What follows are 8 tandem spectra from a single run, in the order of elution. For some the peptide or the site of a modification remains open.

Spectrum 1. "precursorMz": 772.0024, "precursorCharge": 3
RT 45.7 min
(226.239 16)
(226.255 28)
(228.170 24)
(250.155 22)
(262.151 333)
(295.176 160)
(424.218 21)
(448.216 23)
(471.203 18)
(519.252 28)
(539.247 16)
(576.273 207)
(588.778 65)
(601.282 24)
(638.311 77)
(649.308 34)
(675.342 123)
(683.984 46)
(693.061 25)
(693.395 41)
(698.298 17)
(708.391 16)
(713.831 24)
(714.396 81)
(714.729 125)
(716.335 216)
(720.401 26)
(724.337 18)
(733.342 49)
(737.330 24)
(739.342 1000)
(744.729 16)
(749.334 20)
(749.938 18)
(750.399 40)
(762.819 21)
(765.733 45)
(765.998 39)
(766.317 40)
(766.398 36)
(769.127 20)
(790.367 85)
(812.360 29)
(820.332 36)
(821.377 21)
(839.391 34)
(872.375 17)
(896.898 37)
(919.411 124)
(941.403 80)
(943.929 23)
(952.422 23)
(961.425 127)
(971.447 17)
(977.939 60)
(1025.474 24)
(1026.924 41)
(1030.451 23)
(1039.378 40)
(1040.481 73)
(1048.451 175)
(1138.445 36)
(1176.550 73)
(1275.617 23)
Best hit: S(ph)PKEDC(cam)LEVKEEDVGAADSR [near certain]
Calculated monoisotopic mass: 2312.9832 Da
Ions assigned: 228.170 -> internal VK; 262.151 -> y2; 295.176 -> b3-H3PO4; 424.218 -> b4-H3PO4; 448.216 -> y4; 471.203 -> b8-H3PO4++; 519.252 -> y5; 539.247 -> b5-H3PO4; 576.273 -> y6; 588.778 -> y11++; 638.311 -> y12++; 649.308 -> b11-H3PO4++; 675.342 -> y7; 683.984 -> y18+++; 698.298 -> b11++; 713.831 -> b12-H3PO4++; 716.335 -> y19+++; 739.342 -> prec-H3PO4+++; 762.819 -> b12++; 765.998 -> prec-H2O+++; 790.367 -> y8; 812.360 -> b7-H3PO4; 820.332 -> b13++; 839.391 -> y15++; 896.898 -> y16++; 919.411 -> y9; 941.403 -> b8-H3PO4; 952.422 -> y17-H2O++; 961.425 -> y17++; 977.939 -> b18-H3PO4++; 1025.474 -> y18++; 1026.924 -> b18++; 1030.451 -> y10-H2O; 1039.378 -> b8; 1048.451 -> y10; 1138.445 -> b9; 1176.550 -> y11; 1275.617 -> y12

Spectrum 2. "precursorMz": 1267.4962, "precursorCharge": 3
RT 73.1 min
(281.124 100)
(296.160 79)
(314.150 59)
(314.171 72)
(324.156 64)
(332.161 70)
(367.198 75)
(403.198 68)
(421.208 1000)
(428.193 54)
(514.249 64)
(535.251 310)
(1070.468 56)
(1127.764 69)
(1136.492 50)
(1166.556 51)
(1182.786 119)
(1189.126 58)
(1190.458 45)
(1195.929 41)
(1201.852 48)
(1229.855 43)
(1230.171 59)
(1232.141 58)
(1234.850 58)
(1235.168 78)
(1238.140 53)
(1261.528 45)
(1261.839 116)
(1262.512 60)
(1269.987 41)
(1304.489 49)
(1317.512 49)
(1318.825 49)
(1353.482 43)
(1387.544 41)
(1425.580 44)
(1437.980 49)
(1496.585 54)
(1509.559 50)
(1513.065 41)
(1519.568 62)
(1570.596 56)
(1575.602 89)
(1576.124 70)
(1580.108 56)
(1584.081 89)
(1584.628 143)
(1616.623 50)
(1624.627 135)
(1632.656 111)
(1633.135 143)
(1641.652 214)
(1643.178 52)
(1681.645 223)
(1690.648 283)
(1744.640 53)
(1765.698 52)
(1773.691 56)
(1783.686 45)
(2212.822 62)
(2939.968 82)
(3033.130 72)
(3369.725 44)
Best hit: ELAAEES(ph)DGSVKEDDDDDEDSSESGKSEMVNPSFA [toss-up] or ELAAEESDGS(ph)VKEDDDDDEDSSESGKSEMVNPSFA [long shot]
Ions assigned for the leading candidate: 296.160 -> b3-H2O; 314.150 -> internal PSF-H2O; 314.171 -> b3; 324.156 -> y3; 332.161 -> internal PSF; 367.198 -> b4-H2O; 403.198 -> y4-H2O; 421.208 -> y4; 514.249 -> b5; 535.251 -> y5; 1070.468 -> b11-H3PO4; 1166.556 -> y11; 1425.580 -> b13; 1509.559 -> b28-H2O++; 1570.596 -> y29-H2O++; 1584.081 -> b29++; 1584.628 -> b30-H3PO4++; 1641.652 -> b31-H3PO4++; 1681.645 -> b31-H2O++; 1690.648 -> b31++

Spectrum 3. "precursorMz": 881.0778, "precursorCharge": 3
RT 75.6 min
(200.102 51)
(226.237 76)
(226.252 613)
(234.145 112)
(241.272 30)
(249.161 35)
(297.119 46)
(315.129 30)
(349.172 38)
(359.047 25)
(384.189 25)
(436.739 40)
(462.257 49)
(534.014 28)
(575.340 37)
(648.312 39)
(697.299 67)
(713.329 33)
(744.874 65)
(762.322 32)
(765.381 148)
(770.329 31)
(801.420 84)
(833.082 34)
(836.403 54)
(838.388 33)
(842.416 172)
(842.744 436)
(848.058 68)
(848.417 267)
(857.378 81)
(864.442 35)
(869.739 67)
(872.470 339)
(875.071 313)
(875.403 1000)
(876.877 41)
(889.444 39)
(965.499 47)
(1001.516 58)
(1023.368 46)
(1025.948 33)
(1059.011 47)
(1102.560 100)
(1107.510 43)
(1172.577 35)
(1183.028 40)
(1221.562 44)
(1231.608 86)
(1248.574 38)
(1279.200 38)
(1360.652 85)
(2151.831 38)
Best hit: QADLS(ph)KDSDIKEETEPAELLDSK [likely] or QADLSKDS(ph)DIKEETEPAELLDSK [long shot]
Ions assigned for the leading candidate: 200.102 -> b2; 234.145 -> y2; 297.119 -> b3-H2O; 315.129 -> b3; 349.172 -> y3; 436.739 -> y8++; 462.257 -> y4; 575.340 -> y5; 697.299 -> b12-NH3++; 744.874 -> y13++; 770.329 -> b13++; 801.420 -> y14++; 838.388 -> y22+++; 848.417 -> prec-H3PO4+++; 872.470 -> y8; 875.071 -> prec-H2O+++; 875.403 -> prec-NH3+++; 876.877 -> b15-NH3++; 1001.516 -> y9; 1023.368 -> b9-NH3; 1102.560 -> y10; 1107.510 -> y19++; 1172.577 -> y21-H3PO4++; 1221.562 -> y21++; 1231.608 -> y11; 1248.574 -> y22-NH3++; 1360.652 -> y12

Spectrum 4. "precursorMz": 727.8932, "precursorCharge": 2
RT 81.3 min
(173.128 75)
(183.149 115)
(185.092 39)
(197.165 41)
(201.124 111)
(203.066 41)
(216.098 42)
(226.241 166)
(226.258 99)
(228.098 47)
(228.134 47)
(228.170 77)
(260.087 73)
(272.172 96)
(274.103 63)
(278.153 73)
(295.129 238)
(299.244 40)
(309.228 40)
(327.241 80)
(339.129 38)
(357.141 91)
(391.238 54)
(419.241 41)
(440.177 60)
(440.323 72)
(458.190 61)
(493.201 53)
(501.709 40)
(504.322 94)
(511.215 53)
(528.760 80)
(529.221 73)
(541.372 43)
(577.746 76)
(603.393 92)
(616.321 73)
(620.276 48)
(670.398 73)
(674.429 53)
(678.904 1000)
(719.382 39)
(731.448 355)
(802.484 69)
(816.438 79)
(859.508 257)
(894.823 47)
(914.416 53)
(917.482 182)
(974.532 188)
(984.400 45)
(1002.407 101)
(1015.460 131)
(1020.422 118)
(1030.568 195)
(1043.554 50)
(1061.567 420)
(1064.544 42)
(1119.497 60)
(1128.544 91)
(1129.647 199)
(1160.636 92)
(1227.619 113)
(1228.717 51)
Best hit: KVVLTSLQS(ph)FPR [very likely] or KVVLTS(ph)LQSFPR [long shot]
Calculated monoisotopic mass: 1453.7694 Da
Ions assigned for the leading candidate: 228.170 -> b2; 272.172 -> y2; 299.244 -> a3; 309.228 -> b3-H2O; 327.241 -> b3; 419.241 -> y3; 440.323 -> b4; 541.372 -> b5; 616.321 -> y5-H3PO4; 678.904 -> prec-H3PO4++; 719.382 -> prec-NH3++; 816.438 -> y7-H3PO4; 914.416 -> y7; 917.482 -> y8-H3PO4; 1015.460 -> y8; 1030.568 -> y9-H3PO4; 1128.544 -> y9; 1129.647 -> y10-H3PO4; 1227.619 -> y10; 1228.717 -> y11-H3PO4

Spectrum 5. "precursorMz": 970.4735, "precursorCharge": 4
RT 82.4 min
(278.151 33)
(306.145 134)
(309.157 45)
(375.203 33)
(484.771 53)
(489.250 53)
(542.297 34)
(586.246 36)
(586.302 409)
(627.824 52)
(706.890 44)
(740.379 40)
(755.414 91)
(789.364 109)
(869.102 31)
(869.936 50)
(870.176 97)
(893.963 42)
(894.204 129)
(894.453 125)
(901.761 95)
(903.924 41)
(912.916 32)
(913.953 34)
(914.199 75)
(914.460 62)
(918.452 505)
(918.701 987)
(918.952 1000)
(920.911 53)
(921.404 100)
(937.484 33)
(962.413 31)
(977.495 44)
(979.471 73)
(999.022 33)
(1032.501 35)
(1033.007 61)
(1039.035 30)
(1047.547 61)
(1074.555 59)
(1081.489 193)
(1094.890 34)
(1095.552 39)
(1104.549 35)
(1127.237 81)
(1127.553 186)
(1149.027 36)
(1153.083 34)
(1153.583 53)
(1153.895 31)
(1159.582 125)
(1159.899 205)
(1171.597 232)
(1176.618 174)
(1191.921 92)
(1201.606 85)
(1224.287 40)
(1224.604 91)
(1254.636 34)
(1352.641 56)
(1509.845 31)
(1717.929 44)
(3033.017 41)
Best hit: (pyro)-QPPPPPPRPQTPPTFVPEETQPQT(ph)PPPPNQHQTR [very likely]
Calculated monoisotopic mass: 3877.8577 Da
Ions assigned: 278.151 -> a3; 306.145 -> b3; 309.157 -> internal PPN; 489.250 -> y8++; 542.297 -> internal PPTFV; 586.302 -> y10++; 627.824 -> y11-H3PO4++; 740.379 -> y13-H3PO4++; 789.364 -> y13++; 901.761 -> y23+++; 903.924 -> y15++; 918.452 -> y32++++; 918.701 -> y32++++ isotope; 918.952 -> y32++++ 2nd isotope; 977.495 -> y8; 1032.501 -> y18-H3PO4++; 1033.007 -> y18-H3PO4++ isotope; 1074.555 -> y9; 1081.489 -> y18++; 1153.583 -> y10-H2O; 1159.582 -> y30+++; 1171.597 -> y10; 1176.618 -> b11; 1191.921 -> y31+++; 1224.287 -> y32+++; 1254.636 -> y11-H3PO4; 1717.929 -> b16

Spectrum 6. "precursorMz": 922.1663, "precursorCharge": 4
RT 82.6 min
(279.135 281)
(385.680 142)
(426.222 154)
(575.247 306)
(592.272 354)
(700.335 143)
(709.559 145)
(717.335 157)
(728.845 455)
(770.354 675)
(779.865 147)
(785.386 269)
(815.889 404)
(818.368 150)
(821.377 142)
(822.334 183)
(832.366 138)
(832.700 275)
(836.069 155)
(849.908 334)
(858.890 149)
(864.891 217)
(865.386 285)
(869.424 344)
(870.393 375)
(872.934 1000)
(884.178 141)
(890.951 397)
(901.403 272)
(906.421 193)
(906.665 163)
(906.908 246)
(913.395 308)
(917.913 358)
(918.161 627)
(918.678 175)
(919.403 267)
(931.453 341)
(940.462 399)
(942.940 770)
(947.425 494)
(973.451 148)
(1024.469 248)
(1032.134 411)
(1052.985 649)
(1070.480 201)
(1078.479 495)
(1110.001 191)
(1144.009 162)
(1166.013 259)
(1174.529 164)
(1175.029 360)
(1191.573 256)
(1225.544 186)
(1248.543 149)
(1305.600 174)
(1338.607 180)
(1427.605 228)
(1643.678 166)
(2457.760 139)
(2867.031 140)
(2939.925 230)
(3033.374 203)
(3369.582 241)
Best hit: DKYANPEIM(ox)IM(ox)ENGYGEELGASDSVAVGTADHNR [near certain]
Calculated monoisotopic mass: 3684.6308 Da
Ions assigned: 385.680 -> y7++; 426.222 -> y3; 575.247 -> b5-NH3; 592.272 -> b5; 700.335 -> y14++; 728.845 -> y15++; 770.354 -> y7; 785.386 -> y16++; 818.368 -> b7; 832.366 -> y24+++; 832.700 -> y24+++ isotope; 849.908 -> y17++; 869.424 -> y8; 901.403 -> b15++; 917.913 -> prec-NH3++++; 918.161 -> prec-NH3++++ isotope; 931.453 -> b8; 940.462 -> y9; 942.940 -> y19++; 1024.469 -> y20++; 1032.134 -> y29+++; 1052.985 -> y21++; 1078.479 -> b9; 1110.001 -> y22++; 1144.009 -> b20++; 1166.013 -> y23-NH3++; 1174.529 -> y23++; 1175.029 -> y23++ isotope; 1191.573 -> b10; 1338.607 -> b11

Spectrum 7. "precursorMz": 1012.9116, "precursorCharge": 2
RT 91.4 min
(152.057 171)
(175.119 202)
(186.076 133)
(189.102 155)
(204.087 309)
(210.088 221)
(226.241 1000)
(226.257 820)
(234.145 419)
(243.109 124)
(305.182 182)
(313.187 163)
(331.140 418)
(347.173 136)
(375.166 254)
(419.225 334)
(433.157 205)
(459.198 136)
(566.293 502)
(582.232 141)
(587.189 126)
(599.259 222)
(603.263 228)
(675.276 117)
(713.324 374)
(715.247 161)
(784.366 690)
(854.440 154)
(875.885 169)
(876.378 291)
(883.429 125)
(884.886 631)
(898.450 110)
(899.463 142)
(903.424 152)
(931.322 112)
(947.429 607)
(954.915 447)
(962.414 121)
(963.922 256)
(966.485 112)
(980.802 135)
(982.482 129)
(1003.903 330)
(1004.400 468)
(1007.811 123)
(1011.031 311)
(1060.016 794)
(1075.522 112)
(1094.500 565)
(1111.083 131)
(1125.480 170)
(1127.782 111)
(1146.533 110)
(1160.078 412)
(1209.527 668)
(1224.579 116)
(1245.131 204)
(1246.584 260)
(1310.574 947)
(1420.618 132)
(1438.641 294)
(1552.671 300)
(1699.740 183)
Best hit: ASS(ph)FNQTDFYAM(ox)FNASK [likely] or AS(ph)SFNQTDFYAM(ox)FNASK [long shot]
Ions assigned for the leading candidate: 234.145 -> y2; 243.109 -> internal NQ; 305.182 -> y3; 375.166 -> b4-H3PO4; 419.225 -> y4; 566.293 -> y5; 587.189 -> b5; 713.324 -> y6; 715.247 -> b6; 784.366 -> y7; 883.429 -> y8-CH4SO; 884.886 -> y15-H3PO4++; 931.322 -> b8; 947.429 -> y8; 963.922 -> prec-H3PO4++; 1003.903 -> prec-H2O++; 1004.400 -> prec-NH3++; 1094.500 -> y9; 1209.527 -> y10; 1246.584 -> y11-CH4SO; 1310.574 -> y11; 1420.618 -> y12-H2O; 1438.641 -> y12; 1552.671 -> y13; 1699.740 -> y14

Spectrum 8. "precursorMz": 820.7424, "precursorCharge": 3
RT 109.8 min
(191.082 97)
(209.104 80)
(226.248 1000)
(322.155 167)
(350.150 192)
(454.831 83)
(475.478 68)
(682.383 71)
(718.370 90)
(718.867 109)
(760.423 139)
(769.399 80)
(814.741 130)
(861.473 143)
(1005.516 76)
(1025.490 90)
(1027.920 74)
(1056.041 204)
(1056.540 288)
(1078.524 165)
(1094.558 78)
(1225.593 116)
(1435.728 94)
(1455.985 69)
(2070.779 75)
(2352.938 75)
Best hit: YWTM(ox)WKLPLFGC(cam)TDSAQVLK [very likely]
Calculated monoisotopic mass: 2459.2018 Da
Ions assigned: 322.155 -> a2; 350.150 -> b2; 718.370 -> y13++; 718.867 -> y13++ isotope; 760.423 -> y7; 814.741 -> prec-H2O+++; 861.473 -> y8; 1005.516 -> y17++; 1025.490 -> b7; 1056.041 -> y18++; 1056.540 -> y18++ isotope; 1078.524 -> y10; 1225.593 -> y11; 1435.728 -> y13

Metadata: Species sampled: Arabidopsis thaliana. The digest was prepared with trypsin. Instrument and fragmentation method: Q Exactive, HCD.